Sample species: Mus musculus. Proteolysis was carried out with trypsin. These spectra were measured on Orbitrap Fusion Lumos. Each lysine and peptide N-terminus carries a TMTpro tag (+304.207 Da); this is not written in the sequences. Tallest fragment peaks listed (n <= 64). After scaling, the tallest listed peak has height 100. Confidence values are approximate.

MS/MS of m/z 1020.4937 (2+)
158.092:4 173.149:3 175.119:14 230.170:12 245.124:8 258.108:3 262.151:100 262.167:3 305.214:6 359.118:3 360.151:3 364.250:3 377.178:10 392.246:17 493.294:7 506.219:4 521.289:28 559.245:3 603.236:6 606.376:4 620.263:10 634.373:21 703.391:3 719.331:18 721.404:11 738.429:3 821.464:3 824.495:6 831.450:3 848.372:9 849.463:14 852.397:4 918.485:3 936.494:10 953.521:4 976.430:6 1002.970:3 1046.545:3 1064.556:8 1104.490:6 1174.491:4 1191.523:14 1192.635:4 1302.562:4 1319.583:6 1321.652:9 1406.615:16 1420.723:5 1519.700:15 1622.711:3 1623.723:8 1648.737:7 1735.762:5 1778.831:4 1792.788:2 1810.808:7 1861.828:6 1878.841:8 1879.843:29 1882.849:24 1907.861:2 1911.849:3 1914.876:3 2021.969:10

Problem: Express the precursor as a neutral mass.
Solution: 2038.973 Da; that is (m/z − 1.00728) times 2.

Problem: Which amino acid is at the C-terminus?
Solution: Arginine, R.

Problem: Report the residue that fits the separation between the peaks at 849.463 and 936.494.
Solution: Gap of 87.031 observed, consistent with residue mass 87.032 for serine (S).

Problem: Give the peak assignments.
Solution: 158.092 [y1-NH3]; 175.119 [y1]; 245.124 [y2-NH3]; 258.108 [internal QE]; 262.151 [y2]; 305.214 [whole tag]; 359.118 [internal NED]; 360.151 [y3-NH3]; 364.250 [a1]; 377.178 [y3]; 392.246 [b1]; 493.294 [a2]; 506.219 [y4]; 521.289 [b2]; 603.236 [y5-NH3]; 606.376 [a3]; 620.263 [y5]; 634.373 [b3]; 703.391 [b4-H2O]; 719.331 [y6]; 721.404 [b4]; 821.464 [a5]; 831.450 [b5-H2O]; 848.372 [y7]; 849.463 [b5]; 918.485 [b6-H2O]; 936.494 [b6]; 976.430 [y8]; 1046.545 [b7-H2O]; 1064.556 [b7]; 1104.490 [y9]; 1174.491 [y10-NH3]; 1191.523 [y10]; 1302.562 [y11-NH3]; 1319.583 [y11]; 1321.652 [b9]; 1406.615 [y12]; 1420.723 [b10]; 1519.700 [y13]; 1648.737 [y14]; 1778.831 [b13]

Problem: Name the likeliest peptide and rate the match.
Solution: SELSQSQQEVNEDSR
ID confidence: near certain

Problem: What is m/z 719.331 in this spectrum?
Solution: The annotation at m/z 719.331 is y6, which stands for the last 6 residues (VNEDSR), charge 1+.